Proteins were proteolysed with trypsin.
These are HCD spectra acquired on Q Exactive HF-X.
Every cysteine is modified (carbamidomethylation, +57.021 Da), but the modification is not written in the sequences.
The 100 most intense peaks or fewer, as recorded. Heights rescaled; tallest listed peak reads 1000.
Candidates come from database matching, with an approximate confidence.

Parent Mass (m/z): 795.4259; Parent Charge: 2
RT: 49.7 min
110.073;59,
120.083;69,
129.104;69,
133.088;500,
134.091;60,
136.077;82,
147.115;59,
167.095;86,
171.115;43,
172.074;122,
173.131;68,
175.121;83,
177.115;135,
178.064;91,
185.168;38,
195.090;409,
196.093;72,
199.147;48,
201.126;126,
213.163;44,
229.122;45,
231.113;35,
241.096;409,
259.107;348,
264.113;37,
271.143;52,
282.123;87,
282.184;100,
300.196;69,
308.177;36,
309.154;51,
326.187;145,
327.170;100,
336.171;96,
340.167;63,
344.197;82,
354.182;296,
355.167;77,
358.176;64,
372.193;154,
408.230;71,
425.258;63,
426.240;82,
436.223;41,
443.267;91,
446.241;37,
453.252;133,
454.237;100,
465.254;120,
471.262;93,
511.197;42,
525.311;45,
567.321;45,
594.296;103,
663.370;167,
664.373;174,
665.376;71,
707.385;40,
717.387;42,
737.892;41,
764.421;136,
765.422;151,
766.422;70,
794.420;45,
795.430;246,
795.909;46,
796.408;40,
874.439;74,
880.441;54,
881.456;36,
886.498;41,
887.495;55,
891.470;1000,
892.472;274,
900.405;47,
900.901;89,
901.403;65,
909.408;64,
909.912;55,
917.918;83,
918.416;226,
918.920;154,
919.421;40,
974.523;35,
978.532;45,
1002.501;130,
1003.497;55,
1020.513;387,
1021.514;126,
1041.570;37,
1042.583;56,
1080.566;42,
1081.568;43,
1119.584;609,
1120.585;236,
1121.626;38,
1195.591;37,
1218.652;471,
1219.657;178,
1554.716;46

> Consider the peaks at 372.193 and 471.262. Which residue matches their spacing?
With a residue mass of 99.068, valine (V) matches the gap of 99.069.

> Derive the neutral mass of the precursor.
Using (m/z − 1.00728) × 2, the mass is 1588.837 Da.

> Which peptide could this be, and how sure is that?
GNSIVVEPSIENGFK
How sure: 0.99

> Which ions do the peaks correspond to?
immonium F: 120.083
y1-H2O: 129.104
y1: 147.115
b2: 172.074
internal SI-CO: 173.131
internal IV-CO: 185.168
internal VV: 199.147
internal SI: 201.126
internal IV: 213.163
internal VE: 229.122
a3: 231.113
b3-H2O: 241.096
b3: 259.107
internal SIV-H2O: 282.184
internal SIV: 300.196
a4: 344.197
b4-H2O: 354.182
b4-NH3: 355.167
b4: 372.193
a5: 443.267
y8++: 446.241
b5-H2O: 453.252
b5-NH3: 454.237
y4: 465.254
b5: 471.262
y5: 594.296
y6: 707.385
y8-NH3: 874.439
y8: 891.470
y8 iso1: 892.472
b10-H2O: 978.532
y9-H2O: 1002.501
y9-H2O iso1: 1003.497
y9: 1020.513
y9 iso1: 1021.514
y10: 1119.584
y10 iso1: 1120.585
y11: 1218.652
y11 iso1: 1219.657

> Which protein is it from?
Choloylglycine hydrolase family protein (RAK27_09090, A0AAW9K201, Carnobacterium maltaromaticum), residues 146 to 160.

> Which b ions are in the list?
b2, b3, b4 and b5.

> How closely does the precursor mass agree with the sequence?
Using the theoretical m/z of 795.4121, one obtains an error of +17.3 ppm.

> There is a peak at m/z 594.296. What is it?
The ion at m/z 594.296 is y5, corresponding to the last 5 residues (ENGFK), charge 1+.